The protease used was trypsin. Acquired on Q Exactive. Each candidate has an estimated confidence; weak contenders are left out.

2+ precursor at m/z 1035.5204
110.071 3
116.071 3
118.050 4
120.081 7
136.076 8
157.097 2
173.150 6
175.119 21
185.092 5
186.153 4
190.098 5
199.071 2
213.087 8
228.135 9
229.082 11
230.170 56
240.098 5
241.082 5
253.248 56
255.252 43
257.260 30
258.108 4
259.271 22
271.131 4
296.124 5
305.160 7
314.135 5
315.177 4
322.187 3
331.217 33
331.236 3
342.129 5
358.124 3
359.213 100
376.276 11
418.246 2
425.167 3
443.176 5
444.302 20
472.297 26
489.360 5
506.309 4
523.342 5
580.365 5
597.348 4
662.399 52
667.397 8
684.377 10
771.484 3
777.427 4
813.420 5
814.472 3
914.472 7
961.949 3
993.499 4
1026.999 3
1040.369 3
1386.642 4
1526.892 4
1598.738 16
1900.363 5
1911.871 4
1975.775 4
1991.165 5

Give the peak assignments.
| m/z | ion |
|---|---|
| 175.119 | y1 |
| 322.187 | y2 |
| 506.309 | y4 |
| 662.399 | y6 |
| 777.427 | y7 |
| 993.499 | y9 |
| 1386.642 | y12 |
| 1598.738 | y14 |
| 359.213 | b1 |
| 472.297 | b2 |
| 684.377 | b4 |
| 813.420 | b5 |
| 914.472 | b6 |
| 305.160 | y2-NH3 |
| 418.246 | y3-NH3 |
| 331.217 | a1 |
| 444.302 | a2 |
| 1026.999 | p-NH3²⁺ |
| 157.097 | int. GV |
| 185.092 | int. PD-CO |
| 213.087 | int. PD |
| 228.135 | int. GVA |
| 342.129 | int. PDE |
| 443.176 | int. PDET |
| 120.081 | imm F |
| 136.076 | imm Y |
| 230.170 | whole tag |

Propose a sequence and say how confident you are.
1. (tmt)-EIPDETYSEDGVALFR [0.99]

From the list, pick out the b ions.
b1, b2, b4, b5 and b6.

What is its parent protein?
Villin-4 (KIW84_014048, A0A9D5GYM0, Pisum sativum), residues 508 to 523.

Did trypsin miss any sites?
No.

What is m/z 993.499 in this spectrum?
The ion at m/z 993.499 is y9, corresponding to the last 9 residues (SEDGVALFR), charge 1+.